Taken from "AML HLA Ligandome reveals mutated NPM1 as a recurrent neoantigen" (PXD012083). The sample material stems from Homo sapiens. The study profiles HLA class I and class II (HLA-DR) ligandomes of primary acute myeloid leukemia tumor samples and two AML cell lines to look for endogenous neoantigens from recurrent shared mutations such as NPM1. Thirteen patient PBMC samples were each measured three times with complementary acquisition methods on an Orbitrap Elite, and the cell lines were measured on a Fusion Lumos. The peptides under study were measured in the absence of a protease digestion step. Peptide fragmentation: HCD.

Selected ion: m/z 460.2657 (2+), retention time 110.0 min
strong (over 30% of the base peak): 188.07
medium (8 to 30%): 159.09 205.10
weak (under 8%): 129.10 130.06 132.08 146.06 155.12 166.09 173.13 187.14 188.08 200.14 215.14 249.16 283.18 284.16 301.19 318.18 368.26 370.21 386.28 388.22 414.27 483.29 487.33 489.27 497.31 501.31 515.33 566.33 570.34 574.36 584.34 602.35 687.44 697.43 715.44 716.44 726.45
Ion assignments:
- y1, 205.10
- y2, 318.18
- b2, 200.14
- b3, 301.19
- b4, 414.27
- b6, 602.35
- b7, 715.44
- b3-H2O, 283.18
- b3-NH3, 284.16
- b5-H2O, 497.31
- b5-H2O++, 249.16
- b6-H2O, 584.34
- a4, 386.28
- a6, 574.36
- a7, 687.44
- imm(W), 159.09
Candidate: KATITSLW
P(correct): 99%
Formula: C43H70N10O12 | Precursor mass error: -0.7 ppm | Backbone bonds with an ion: 5 of 7 | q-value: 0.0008 | Stretches of unproven order: K1-A2, T5-S6